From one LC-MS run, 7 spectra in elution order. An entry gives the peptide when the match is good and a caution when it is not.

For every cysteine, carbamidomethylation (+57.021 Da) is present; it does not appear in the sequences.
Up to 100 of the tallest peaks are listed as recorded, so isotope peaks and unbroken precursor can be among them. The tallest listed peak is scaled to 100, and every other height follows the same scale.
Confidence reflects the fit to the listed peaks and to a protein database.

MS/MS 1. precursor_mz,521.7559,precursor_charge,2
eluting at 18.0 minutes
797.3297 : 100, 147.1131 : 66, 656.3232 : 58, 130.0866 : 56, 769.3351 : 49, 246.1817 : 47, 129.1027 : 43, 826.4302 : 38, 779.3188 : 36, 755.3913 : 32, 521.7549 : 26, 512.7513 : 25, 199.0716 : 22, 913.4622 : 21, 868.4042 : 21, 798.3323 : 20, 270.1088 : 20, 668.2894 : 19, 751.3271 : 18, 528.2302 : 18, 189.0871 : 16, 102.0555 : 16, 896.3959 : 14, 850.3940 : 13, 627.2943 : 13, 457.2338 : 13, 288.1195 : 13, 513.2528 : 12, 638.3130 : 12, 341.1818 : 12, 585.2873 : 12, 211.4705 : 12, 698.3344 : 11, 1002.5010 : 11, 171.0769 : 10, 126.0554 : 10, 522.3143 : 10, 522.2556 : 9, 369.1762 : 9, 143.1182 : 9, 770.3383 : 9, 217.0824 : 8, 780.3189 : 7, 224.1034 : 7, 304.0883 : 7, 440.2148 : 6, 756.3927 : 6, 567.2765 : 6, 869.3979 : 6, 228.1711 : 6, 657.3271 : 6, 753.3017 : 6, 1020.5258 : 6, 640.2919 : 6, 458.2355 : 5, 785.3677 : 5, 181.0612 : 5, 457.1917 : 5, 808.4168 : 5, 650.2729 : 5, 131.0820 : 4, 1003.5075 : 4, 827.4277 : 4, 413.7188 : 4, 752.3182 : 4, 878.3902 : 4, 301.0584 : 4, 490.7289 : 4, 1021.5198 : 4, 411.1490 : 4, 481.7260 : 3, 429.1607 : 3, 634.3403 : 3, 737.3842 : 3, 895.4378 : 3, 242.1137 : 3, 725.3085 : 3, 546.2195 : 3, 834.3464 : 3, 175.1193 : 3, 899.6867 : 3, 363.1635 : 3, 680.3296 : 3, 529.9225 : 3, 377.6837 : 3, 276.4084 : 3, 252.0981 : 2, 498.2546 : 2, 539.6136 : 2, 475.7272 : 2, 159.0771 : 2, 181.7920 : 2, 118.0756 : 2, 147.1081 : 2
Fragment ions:
147.11  y1
246.18  y2
498.25  y4
585.29  y5
656.32  y6
755.39  y7
826.43  y8
413.72  y8^2
913.46  y9
457.23  y9^2
217.08  b2
288.12  b3
797.33  b8
896.40  b9
129.10  y1-H2O
130.09  y1-NH3
228.17  y2-H2O
567.28  y5-H2O
638.31  y6-H2O
737.38  y7-H2O
808.42  y8-H2O
199.07  b2-H2O
270.11  b3-H2O
369.18  b4-H2O
440.21  b5-H2O
779.32  b8-H2O
878.39  b9-H2O
102.06  a1
189.09  a2
769.34  a8
868.40  a9
512.75  prec-H2O^2
521.75  prec^2
131.08  int(SA-CO)
159.08  int(SA)
411.15  int(ASTE[Cation:Na])
513.25  prec-H2O^2 isotope
522.26  prec^2 isotope
657.33  y6 isotope
756.39  y7 isotope
770.34  a8 isotope
780.32  b8-H2O isotope
798.33  b8 isotope
827.43  y8 isotope
ID: ESAVASTEVK, carrying a sodium ion in place of a proton (+21.982 Da) at an undetermined site
Certainty: 0.90
Measured neutral mass: 1041.497 Da

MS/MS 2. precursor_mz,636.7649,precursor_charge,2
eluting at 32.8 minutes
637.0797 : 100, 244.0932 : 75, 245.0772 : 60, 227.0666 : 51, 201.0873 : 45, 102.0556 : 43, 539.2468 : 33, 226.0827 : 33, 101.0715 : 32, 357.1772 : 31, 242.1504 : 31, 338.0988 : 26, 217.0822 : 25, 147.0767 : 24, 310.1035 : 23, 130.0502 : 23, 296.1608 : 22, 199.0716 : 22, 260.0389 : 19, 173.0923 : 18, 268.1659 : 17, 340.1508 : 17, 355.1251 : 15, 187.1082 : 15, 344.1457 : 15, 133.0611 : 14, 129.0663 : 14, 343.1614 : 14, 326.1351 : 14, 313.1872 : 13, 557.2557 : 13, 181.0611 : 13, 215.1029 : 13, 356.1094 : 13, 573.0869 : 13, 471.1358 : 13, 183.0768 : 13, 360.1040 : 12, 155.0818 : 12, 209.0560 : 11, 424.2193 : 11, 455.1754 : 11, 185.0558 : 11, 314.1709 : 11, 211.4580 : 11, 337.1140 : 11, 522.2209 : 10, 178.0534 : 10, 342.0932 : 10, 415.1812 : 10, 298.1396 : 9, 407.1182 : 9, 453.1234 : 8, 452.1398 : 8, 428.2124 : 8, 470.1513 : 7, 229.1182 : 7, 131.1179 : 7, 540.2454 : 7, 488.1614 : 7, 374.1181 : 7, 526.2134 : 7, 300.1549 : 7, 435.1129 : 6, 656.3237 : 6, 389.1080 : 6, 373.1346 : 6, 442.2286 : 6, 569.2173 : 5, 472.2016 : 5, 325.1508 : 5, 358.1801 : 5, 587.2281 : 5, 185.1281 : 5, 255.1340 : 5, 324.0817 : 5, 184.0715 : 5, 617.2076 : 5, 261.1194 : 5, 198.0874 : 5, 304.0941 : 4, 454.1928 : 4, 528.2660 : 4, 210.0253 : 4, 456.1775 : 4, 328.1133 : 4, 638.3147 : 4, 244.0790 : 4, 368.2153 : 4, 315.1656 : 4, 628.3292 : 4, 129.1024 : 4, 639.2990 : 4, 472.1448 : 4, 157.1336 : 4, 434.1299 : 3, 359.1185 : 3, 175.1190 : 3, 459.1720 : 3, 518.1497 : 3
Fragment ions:
147.08  y1
244.09  y2
373.13  y3
488.16  y4
617.21  y5
201.09  b2
314.17  b3
442.23  b4
557.26  b5
656.32  b6
129.07  y1-H2O
130.05  y1-NH3
226.08  y2-H2O
227.07  y2-NH3
355.13  y3-H2O
356.11  y3-NH3
470.15  y4-H2O
471.14  y4-NH3
183.08  b2-H2O
296.16  b3-H2O
424.22  b4-H2O
539.25  b5-H2O
639.30  b6-NH3
102.06  a1
173.09  a2
628.33  a6
313.19  int(ALQ)
324.08  int(DEN[Ammonia-loss]-H2O)
326.14  int(DVE-H2O)
342.09  int(DEN[Ammonia-loss])
343.16  int(QDV)
344.15  int(DVE)
357.18  int(LQD)
374.12  int(EDE)
428.21  int(ALQD)
459.17  int(DVED)
472.20  int(QDVE)
101.07  immonium Q
358.18  int(LQD) isotope
540.25  b5-H2O isotope
ID: EALQDVEDEN[Ammonia-loss]Q
Certainty: 0.70
Measured neutral mass: 1271.515 Da

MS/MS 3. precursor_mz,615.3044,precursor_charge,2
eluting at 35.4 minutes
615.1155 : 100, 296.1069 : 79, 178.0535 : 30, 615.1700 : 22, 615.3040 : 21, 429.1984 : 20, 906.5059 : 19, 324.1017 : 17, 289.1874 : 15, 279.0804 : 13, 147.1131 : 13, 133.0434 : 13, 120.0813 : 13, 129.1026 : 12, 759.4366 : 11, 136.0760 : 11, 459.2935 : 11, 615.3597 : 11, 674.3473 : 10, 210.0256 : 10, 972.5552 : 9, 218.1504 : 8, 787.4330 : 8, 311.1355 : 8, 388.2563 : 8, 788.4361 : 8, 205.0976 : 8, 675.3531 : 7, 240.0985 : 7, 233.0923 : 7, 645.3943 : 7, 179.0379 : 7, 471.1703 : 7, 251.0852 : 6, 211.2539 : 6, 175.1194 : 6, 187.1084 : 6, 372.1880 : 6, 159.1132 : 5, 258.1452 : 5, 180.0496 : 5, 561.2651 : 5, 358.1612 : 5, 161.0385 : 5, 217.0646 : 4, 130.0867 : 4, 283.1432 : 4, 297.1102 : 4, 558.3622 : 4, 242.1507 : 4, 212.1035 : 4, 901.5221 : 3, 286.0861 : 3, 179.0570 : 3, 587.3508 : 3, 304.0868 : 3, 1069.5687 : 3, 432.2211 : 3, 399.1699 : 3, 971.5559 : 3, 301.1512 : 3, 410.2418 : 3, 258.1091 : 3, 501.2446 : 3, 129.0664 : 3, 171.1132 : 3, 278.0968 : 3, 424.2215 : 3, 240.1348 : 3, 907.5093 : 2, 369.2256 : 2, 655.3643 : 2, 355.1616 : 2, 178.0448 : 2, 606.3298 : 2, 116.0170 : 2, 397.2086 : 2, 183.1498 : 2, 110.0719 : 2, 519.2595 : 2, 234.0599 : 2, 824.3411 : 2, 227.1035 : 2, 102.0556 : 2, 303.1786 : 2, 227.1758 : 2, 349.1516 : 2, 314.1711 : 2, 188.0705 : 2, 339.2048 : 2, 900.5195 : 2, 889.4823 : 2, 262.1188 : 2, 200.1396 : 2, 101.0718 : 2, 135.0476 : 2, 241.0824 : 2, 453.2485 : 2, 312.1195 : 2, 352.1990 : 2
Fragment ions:
147.11  y1
218.15  y2
289.19  y3
388.26  y4
459.29  y5
558.36  y6
645.39  y7
759.44  y8
906.51  y9
1069.57  y10
324.10  b2
471.17  b3
129.10  y1-H2O
130.09  y1-NH3
200.14  y2-H2O
889.48  y9-NH3
824.34  b7-H2O
133.04  a1
296.11  a2
615.30  prec^2
159.11  int(SV-CO)
171.11  int(VA)
187.11  int(SV)
240.13  int(SVA-H2O)
242.15  int(AVA)
258.15  int(SVA)
262.12  int(FN)
283.14  int(NSV-H2O)
301.15  int(NSV)
349.15  int(FNS)
372.19  int(NSVA)
120.08  immonium F
136.08  immonium Y
297.11  a2 isotope
907.51  y9 isotope
ID: CYFNSVAVAAK
Certainty: 0.99
PTMs: only the fixed ones; Precursor mass error: +2.6 ppm; Matched intensity: 44%; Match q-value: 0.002; Measured neutral mass: 1228.594 Da

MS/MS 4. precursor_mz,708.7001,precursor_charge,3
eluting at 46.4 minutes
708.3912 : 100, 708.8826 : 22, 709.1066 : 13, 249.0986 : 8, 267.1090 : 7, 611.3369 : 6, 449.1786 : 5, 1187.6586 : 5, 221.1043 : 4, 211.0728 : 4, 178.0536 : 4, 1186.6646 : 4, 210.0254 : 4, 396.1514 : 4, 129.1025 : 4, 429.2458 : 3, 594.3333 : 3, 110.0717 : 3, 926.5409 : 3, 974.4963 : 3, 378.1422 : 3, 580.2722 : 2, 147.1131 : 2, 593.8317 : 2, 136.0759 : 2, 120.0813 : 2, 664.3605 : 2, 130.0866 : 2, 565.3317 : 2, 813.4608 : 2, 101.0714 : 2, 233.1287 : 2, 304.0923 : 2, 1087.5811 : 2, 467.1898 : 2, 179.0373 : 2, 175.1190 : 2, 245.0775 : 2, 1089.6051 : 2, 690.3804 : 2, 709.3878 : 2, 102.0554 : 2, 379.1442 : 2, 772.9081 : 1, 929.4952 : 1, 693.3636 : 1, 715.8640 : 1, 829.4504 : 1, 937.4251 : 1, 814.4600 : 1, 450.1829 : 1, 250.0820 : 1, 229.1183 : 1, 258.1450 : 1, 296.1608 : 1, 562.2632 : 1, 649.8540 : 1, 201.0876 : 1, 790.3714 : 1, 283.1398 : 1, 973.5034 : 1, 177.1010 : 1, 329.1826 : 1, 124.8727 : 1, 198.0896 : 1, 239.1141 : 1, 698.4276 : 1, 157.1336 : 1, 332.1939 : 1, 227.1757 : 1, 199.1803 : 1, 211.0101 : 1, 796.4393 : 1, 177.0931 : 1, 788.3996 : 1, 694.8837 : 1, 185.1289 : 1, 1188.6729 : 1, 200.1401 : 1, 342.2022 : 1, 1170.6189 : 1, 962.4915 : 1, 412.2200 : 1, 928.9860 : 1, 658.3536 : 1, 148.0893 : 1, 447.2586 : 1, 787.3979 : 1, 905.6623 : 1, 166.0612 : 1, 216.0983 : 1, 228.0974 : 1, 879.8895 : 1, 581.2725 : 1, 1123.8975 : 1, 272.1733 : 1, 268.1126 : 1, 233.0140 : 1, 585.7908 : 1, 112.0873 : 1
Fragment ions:
147.11  y1
332.19  y3
429.25  y4
698.43  y6
813.46  y7
926.54  y8
1089.61  y9
1186.66  y10
593.83  y10^2
658.35  y11^2
715.86  y12^2
928.99  y16^2
267.11  b2
396.15  b3
467.19  b4
580.27  b5
693.36  b6
937.43  b8
129.10  y1-H2O
130.09  y1-NH3
258.15  y2-NH3
412.22  y4-NH3
796.44  y7-NH3
249.10  b2-H2O
378.14  b3-H2O
449.18  b4-H2O
562.26  b5-H2O
790.37  b7-H2O
102.06  a1
239.11  a2
157.13  int(AL-CO)
185.13  int(AL)
199.18  int(LL-CO)
201.09  int(Q[Deamidated]A)
227.18  int(LL)
229.12  int(LD)
245.08  int(DE)
283.14  int(PGQ)
342.20  int(LLD)
101.07  immonium Q
110.07  immonium H
112.09  immonium R-NH3
136.08  immonium Y
268.11  b2 isotope
450.18  b4-H2O isotope
581.27  b5 isotope
594.33  y10^2 isotope
814.46  y7 isotope
929.50  y16^2 isotope
1187.66  y10 isotope
ID: EHQ[Deamidated]ALLDEPYLDRLPGQK with an M+1 precursor
Certainty: 0.90
PTMs: deamidation on Q3; Matched intensity: 33%; Measured neutral mass: 2123.078 Da (M+1 peak)

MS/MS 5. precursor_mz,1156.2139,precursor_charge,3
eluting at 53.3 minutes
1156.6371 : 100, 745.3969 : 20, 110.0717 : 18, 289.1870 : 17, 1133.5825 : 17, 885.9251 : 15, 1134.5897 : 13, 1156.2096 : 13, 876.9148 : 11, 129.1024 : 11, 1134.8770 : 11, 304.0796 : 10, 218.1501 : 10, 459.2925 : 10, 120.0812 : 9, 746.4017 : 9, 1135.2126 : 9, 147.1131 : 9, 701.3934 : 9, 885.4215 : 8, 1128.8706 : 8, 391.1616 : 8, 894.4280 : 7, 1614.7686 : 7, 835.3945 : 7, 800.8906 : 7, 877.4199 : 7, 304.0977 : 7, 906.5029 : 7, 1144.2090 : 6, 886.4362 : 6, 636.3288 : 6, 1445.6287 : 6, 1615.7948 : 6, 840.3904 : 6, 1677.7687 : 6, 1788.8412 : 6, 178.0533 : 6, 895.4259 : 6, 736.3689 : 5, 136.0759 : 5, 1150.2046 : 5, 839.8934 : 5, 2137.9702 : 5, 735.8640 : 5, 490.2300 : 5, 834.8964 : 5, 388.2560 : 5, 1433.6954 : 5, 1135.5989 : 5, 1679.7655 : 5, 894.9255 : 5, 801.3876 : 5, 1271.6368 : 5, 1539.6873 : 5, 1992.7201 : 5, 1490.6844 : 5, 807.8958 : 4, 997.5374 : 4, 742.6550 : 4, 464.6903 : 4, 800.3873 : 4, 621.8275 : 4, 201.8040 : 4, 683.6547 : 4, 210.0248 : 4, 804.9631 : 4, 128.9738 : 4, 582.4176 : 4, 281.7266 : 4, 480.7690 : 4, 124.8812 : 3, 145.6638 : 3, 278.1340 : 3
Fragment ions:
147.11  y1
218.15  y2
391.16  b4
490.23  b5
745.40  b7
1133.58  b11
735.86  b14^2
800.39  b15^2
894.43  b17^2
129.10  y1-H2O
1615.79  y15-CH4SO
834.90  b16-H2O^2
835.39  b16-NH3^2
885.42  b17-H2O^2
1134.88  prec-CH4SO^3
1150.20  prec-H2O^3
1156.21  prec^3
110.07  immonium H
120.08  immonium F
736.37  b14^2 isotope
746.40  b7 isotope
800.89  b15^2 isotope
801.39  b15^2 2nd isotope
885.93  b17-H2O^2 isotope
894.93  b17^2 isotope
895.43  b17^2 2nd isotope
1134.59  b11 isotope
1135.21  prec-CH4SO^3 isotope
1135.60  b11 2nd isotope
ID: N[Deamidated]GFAVVRPPGHHAEESTAM[Oxidation]GFCFFNSVAITAK
Certainty: 0.90
PTMs: deamidation on N1 and oxidation on M19; Precursor mass error: -1.0 ppm; Matched intensity: 42%; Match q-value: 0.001; Measured neutral mass: 3465.620 Da

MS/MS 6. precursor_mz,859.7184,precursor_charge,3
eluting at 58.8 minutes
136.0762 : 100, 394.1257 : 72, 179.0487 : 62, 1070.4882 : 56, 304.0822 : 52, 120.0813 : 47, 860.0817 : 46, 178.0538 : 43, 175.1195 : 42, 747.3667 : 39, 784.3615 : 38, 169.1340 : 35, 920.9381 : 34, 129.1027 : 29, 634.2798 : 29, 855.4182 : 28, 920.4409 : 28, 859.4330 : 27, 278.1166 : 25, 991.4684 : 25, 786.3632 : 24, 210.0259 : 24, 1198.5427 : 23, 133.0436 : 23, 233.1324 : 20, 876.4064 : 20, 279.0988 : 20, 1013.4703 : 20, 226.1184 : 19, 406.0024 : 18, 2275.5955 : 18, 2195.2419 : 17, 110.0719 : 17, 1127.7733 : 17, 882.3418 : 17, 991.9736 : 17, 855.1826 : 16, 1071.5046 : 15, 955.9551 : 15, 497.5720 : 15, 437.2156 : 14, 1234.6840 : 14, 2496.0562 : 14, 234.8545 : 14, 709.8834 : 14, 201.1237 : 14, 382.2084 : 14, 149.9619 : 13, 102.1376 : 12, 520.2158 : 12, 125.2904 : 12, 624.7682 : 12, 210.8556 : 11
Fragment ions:
175.12  y1
634.28  y5
747.37  y6
876.41  y7
1013.47  y8
1070.49  y9
1198.54  y10
920.44  y16^2
955.96  y17^2
991.47  y18^2
279.10  b2
394.13  b3
437.22  int(GHEL)
110.07  immonium H
136.08  immonium Y
920.94  y16^2 isotope
991.97  y18^2 isotope
ID: YDDMAAAMKAVTE[Dehydrated]QGHELSNEER
Certainty: 0.45
Alternative assignments: YDDMAAAMKAVT[Dehydrated]EQGHELSNEER (confidence 0.40)
Localization is not certain.
Measured neutral mass: 2576.133 Da

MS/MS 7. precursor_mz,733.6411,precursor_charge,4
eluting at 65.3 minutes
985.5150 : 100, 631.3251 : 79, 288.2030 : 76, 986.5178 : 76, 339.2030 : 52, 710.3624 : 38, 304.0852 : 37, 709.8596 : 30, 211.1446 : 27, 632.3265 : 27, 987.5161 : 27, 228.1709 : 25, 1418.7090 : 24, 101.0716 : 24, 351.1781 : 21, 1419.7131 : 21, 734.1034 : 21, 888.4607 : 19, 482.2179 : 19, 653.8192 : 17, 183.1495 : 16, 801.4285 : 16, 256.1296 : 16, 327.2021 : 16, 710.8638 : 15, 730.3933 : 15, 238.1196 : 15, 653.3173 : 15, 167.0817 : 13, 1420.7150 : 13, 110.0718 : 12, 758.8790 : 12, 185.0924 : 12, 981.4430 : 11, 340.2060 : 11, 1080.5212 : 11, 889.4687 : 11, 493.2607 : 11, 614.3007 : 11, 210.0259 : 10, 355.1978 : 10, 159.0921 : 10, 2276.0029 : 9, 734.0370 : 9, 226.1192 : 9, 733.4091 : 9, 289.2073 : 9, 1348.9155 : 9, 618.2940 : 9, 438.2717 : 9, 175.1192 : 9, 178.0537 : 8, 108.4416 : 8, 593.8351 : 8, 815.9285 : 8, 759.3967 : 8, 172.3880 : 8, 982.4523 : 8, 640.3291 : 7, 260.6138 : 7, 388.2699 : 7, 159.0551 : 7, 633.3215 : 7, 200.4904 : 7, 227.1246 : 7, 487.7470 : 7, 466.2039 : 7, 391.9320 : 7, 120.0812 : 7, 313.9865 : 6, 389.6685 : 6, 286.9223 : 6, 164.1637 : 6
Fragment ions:
175.12  y1
288.20  y2
631.33  y5
730.39  y6
801.43  y7
888.46  y8
985.52  y9
493.26  y9^2
351.18  b3
482.22  b4
981.44  b9
1080.52  b10
614.30  y5-NH3
618.29  b12-NH3^2
653.32  b13-H2O^2
1418.71  b14-H2O
709.86  b14-H2O^2
758.88  b15-NH3^2
167.08  int(PS-H2O)
183.15  int(LP-CO)
185.09  int(PS)
211.14  int(LP)
238.12  int(APS-H2O)
256.13  int(APS)
339.20  int(PLQ)
355.20  int(VAPS)
438.27  int(PLQV)
101.07  immonium Q
110.07  immonium H
289.21  y2 isotope
340.21  int(PLQ) isotope
632.33  y5 isotope
653.82  b13-H2O^2 isotope
710.36  b14-H2O^2 isotope
710.86  b14-H2O^2 2nd isotope
889.47  y8 isotope
982.45  b9 isotope
986.52  y9 isotope
987.52  y9 2nd isotope
1419.71  b14-H2O isotope
1420.72  b14-H2O 2nd isotope
ID: VNHMPSTVDVATALPLQVAPSAVPMDLR with an M+2 precursor
Certainty: 0.90
PTMs: none; Matched intensity: 75%; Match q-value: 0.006; Measured neutral mass: 2930.535 Da (M+2 peak)

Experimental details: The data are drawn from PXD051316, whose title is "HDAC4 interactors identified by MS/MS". Biological source: Homo sapiens. Sample conditions: strain: SK-LMS-1; material: cell lysate; genotype: HDAC4-GFP expression; treatment: HDAC4-GFP pull-down (GFP-Trap beads); extract: immunoprecipitate, in-gel trypsin digest; method: nano LC-MS/MS, Top20 data-dependent acquisition. Proteins were digested with trypsin. Peptide fragmentation: HCD.